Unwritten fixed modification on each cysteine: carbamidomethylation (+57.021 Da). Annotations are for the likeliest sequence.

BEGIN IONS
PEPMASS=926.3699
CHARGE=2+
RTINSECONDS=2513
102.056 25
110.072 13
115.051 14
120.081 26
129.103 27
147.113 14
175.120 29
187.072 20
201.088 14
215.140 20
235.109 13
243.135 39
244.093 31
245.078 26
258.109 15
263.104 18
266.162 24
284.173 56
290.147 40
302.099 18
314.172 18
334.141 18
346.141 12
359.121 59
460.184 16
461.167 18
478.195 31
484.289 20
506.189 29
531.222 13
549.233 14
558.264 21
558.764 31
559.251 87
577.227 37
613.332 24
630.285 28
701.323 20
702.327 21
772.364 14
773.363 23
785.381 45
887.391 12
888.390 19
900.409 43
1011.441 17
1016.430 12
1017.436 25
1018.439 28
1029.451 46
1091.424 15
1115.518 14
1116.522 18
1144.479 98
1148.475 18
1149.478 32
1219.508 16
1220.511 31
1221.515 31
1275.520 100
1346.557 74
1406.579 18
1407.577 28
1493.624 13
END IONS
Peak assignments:
- 1275.520: y11
- 1144.479: y10
- 1346.557: y12
- 359.121: b4
- 284.173: y2
- 1029.451: y9
- 785.381: y7
- 900.409: y8
- 577.227: b6
- 478.195: a5
- 244.093: b3
- 506.189: b5
- 129.103: y1-H2O
- 245.078: int. ED
- 120.081: immonium F
- 102.056: immonium E
- 613.332: y5
- 266.162: y2-H2O
- 187.072: int. GE
- 484.289: y4
- 334.141: int. DFA
- 302.099: int. GED
- 263.104: int. DF
- 1011.441: y9-H2O
- 549.233: a6
- 115.051: b2
- 147.113: y1
- 110.072: immonium H
- 235.109: int. DF-CO
- 1493.624: y13
Best candidate: GGEDFAMDEDGDESIHK, 0.99
Modified residues: none; Elemental formula: C75H110N20O33S; Monoisotopic mass: 1850.7265 Da; Bonds covered: 13 of 16; Protein's organism: Homo sapiens; Precursor neutral mass: 1850.725 Da

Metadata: The sample originates from Homo sapiens. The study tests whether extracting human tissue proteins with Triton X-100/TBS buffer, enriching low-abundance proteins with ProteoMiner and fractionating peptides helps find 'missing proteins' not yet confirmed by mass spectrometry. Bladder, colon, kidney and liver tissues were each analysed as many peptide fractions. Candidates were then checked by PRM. Experimental condition: material: bladder tissue; method: LC-MS/MS, Q Exactive HF. The spectra were recorded with HCD fragmentation.